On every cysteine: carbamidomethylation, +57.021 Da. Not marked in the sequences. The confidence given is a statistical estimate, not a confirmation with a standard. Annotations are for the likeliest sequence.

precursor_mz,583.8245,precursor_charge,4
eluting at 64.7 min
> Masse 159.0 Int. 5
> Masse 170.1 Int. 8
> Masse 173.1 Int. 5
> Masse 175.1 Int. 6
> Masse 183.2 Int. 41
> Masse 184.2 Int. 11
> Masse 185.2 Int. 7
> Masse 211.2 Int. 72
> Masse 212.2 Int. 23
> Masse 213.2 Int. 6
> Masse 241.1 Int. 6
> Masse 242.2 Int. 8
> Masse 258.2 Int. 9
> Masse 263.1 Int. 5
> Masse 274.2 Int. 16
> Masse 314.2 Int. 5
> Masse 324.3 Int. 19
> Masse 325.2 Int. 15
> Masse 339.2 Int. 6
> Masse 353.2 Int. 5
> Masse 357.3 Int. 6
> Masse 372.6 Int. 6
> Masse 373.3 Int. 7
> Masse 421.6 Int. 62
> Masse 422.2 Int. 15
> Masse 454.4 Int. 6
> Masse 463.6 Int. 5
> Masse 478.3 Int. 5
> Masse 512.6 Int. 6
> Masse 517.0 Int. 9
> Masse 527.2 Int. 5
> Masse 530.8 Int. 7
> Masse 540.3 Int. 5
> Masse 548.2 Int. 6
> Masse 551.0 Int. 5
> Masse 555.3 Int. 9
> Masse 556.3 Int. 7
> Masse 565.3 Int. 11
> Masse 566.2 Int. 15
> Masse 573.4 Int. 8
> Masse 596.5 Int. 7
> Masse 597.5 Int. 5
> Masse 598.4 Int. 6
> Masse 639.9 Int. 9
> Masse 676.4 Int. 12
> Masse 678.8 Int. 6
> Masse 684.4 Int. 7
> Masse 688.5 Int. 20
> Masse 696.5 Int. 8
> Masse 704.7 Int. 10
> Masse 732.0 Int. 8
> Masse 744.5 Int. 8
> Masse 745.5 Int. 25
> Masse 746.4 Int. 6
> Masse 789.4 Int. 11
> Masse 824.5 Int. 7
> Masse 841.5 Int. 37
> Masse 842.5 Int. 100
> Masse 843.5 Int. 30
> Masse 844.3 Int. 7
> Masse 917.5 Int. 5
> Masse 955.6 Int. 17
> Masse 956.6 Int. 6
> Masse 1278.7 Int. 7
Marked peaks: y1 +R = 175.1; y2 +V = 274.2; y6 = 676.4; y7 +L = 789.4; y8 +K = 917.5; y9 2+ +D = 517.0; y10 2+ +L = 573.4; y12 2+ +YV = 704.7; b2 +LK = 242.2; b5 +TVL = 555.3; b6 +E = 684.4
Top hit: LKTVLELQYVLDKLGDDDVR (almost certain, 99%)
Chemical formula: C104H174N26O34
Theoretical neutral mass: 2331.2686 Da
Precursor mass error: +0.1 ppm
Share of listed intensity explained: 12%
Backbone bonds with an ion: 11 of 19
Protein: Caprin-1 (Caprin1, Q60865)

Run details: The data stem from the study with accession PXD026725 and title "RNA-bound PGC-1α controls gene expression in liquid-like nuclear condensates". The biological source of the sample is Mus musculus. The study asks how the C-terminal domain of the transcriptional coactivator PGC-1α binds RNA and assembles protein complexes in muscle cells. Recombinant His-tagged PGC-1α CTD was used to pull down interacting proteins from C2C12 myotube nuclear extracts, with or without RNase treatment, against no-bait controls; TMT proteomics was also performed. Cleaved with trypsin. Fragments were measured at unit resolution, so match them within 0.5 m/z.